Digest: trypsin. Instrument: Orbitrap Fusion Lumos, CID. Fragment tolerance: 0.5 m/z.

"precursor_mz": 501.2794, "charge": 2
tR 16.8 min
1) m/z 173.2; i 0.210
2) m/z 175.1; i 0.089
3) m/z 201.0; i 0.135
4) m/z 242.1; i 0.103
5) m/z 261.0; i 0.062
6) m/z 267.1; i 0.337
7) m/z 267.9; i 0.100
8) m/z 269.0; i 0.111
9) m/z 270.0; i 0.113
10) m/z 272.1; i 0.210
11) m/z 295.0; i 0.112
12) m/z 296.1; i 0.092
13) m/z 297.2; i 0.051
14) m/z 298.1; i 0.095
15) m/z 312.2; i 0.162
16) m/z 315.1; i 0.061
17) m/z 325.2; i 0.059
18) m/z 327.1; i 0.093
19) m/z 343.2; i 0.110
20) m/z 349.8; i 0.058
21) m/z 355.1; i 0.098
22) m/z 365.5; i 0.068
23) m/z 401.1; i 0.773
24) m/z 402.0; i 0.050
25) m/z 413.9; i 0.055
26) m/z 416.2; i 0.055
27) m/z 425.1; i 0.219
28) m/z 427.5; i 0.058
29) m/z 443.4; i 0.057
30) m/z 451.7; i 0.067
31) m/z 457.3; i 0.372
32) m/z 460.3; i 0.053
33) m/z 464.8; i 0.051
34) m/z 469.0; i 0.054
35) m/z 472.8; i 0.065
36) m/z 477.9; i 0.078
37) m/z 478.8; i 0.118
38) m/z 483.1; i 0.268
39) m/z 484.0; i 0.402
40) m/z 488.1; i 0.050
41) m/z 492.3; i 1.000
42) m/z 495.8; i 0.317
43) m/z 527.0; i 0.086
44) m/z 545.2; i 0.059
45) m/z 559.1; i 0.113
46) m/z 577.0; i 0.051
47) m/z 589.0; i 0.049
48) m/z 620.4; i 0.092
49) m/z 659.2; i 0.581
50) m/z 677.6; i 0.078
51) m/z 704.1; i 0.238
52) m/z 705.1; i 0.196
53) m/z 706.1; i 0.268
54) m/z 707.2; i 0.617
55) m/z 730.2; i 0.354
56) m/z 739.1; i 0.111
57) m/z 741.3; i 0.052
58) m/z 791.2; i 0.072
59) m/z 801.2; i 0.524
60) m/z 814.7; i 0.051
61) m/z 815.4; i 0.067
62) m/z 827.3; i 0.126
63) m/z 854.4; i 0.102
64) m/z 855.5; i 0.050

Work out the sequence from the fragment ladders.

The precursor m/z of 501.2794 at charge 2+ translates to a neutral mass of 1000.544 Da.

y ions in order from the C-terminus, measured from water plus a proton (19.018):
y1 175.1: +156.1 = R
y2 312.2: +137.1 = H
y3 425.1: +112.9 = L/I
y4 495.8: +70.7 = A
y5 659.2: +163.4 = Y
y6 730.2: +71.0 = A
y7 801.2: +71.0 = A
Remaining mass between the last y ion and MH+: 200.4 = maybe A + E, or L/I + S, or T + V; order not shown

b ladder as read from the N-terminus, with a proton (1.007) as the base:
b2 201.0: +200.0 = maybe A + E, or L/I + S, or T + V; order not shown
b3 272.1: +71.1 = A
b4 343.2: +71.1 = A
b? 827.3: +484.1 = a gap, left open
Going from the last b ion to the whole peptide (MH+ minus water): 156.2 = R

These singly charged ions give only part of the sequence: (200.0 Da)AAYALHR. L stands for leucine or isoleucine, which have the same mass.

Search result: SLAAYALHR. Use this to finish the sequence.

Gap 200.0 -> SL (200.116)
Whole peptide: calculated 1000.545 Da, measured 1000.544.

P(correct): 99%
Matched peaks: {"175.1": "y1", "312.2": "y2", "425.1": "y3", "495.8": "y4", "659.2": "y5", "730.2": "y6", "801.2": "y7", "401.1": "y7^2", "201.0": "b2", "272.1": "b3", "343.2": "b4", "827.3": "b8", "295.0": "y2-NH3", "488.1": "b5-H2O", "559.1": "b6-H2O", "315.1": "a4", "492.3": "parent-H2O^2"}